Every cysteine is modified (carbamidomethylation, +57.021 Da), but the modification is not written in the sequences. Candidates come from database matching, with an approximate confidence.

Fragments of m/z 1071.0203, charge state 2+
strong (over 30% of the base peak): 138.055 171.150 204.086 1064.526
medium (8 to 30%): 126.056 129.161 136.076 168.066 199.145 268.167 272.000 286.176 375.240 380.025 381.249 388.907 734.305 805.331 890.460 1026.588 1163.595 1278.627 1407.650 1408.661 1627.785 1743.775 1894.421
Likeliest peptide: VVSIDGYEDVPTYNEEALK
How sure: 90%
Next best: none in contention
Calculated monoisotopic mass: 2140.0212 Da; Precursor error: +2.3 ppm; Share of listed intensity explained: 50%; Bonds covered: 6 of 18; From protein: Actinidain (OLEA9_A100865, A0A8S0SY79); Residues: 217-235; Organism: Olea europaea
Assigned peaks:
ion	m/z
y9	1064.526
a2	171.150
b2	199.145
b3-H2O	268.167
b3	286.176
y10	1163.595
y11	1278.627
Imm-Y	136.076
y12	1407.650
int. PTYNEE	734.305
b4-H2O	381.249

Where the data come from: Origin (species): Olea europaea subsp. europaea. Conditions of this sample: strain: cultivar Galega vulgar, embryogenic line; material: conditioned culture medium (secretome). The proteins had been digested by trypsin. Mass spectrometer: Orbitrap Exploris 240.